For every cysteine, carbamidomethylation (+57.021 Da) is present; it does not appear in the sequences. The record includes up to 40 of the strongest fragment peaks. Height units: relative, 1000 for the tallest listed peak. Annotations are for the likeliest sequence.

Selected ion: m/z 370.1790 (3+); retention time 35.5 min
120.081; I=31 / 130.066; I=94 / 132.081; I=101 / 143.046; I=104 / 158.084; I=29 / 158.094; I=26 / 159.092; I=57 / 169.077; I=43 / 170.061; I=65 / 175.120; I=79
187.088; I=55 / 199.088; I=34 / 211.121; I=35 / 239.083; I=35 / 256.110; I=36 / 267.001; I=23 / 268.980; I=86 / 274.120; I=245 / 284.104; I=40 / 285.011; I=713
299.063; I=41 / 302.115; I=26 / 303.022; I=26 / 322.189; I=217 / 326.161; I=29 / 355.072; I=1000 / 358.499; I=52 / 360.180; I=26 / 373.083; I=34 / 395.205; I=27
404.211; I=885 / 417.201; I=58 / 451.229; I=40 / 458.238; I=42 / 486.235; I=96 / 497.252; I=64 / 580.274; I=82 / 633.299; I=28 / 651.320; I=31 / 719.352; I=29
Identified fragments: 175.12 y1 | 322.19 y2 | 451.23 y3 | 580.27 y4 | 404.21 y6^2 | 497.25 y7^2 | 302.12 b2 | 158.09 y1-17 | 719.35 y5-17 | 360.18 y5-17^2 | 395.21 y6-18^2 | 284.10 b2-18 | 274.12 a2 | 486.24 internal AREE | 120.08 immonium F | 159.09 immonium W
Potential peptides:
* DWAREEFR: 0.99
Modified residues: none; Formula: C49H69N15O15; Theoretical neutral mass: 1107.5098 Da; Mass error: +4.9 ppm; Protein: LYR motif-containing protein 2 (LYRM2, Q9NU23); Location: 47-54; Observed mass: 1107.515 Da; Order not shown by the fragments: A3-R4

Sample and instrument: The sample analysed here came from Homo sapiens. Proteins were cut into peptides with trypsin. Ions fragmented via HCD.